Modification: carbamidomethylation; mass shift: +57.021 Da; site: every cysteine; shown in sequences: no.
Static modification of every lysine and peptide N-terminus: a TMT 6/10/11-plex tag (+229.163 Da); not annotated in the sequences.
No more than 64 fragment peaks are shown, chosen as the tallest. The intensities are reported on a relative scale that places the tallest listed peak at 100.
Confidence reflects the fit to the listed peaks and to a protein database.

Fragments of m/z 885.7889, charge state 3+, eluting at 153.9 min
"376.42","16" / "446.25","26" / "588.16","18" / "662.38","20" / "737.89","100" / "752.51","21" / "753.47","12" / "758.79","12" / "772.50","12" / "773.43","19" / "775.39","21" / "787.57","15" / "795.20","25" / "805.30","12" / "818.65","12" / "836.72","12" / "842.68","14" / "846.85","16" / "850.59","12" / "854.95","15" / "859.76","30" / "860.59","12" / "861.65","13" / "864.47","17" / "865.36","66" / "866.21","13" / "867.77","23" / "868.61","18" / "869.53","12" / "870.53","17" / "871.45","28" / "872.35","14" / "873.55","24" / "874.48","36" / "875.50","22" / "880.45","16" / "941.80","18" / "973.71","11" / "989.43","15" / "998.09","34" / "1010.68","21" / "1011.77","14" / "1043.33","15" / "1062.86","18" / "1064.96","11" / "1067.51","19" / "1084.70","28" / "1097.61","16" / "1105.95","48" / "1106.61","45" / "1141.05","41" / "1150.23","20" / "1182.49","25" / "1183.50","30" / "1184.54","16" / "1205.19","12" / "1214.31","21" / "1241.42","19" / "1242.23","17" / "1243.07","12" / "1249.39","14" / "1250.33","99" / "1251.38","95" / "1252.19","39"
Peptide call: unknown
Measured neutral mass: 2654.345 Da

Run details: Sample origin: Homo sapiens. The protein sample was treated with trypsin for digestion. MS instrument: Orbitrap Fusion Lumos | fragmentation: CID. Fragment m/z values are accurate only to about 0.5.